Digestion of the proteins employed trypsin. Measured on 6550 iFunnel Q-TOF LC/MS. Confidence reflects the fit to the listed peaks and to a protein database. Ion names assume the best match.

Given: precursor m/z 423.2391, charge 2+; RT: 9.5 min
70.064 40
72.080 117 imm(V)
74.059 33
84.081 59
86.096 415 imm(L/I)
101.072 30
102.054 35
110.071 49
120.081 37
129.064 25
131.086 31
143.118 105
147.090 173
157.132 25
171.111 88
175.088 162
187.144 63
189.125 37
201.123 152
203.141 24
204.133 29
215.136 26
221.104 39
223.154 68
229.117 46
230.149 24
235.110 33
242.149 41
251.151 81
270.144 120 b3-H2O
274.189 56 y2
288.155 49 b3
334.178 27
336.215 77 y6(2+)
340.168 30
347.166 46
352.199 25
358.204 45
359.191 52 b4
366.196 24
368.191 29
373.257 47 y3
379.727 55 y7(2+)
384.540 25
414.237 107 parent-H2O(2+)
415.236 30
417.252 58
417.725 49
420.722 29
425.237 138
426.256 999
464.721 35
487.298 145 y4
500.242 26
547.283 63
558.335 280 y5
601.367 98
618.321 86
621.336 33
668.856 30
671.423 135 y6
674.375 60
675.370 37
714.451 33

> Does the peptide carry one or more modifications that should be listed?
None.

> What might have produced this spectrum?
SSIANVVR (90%)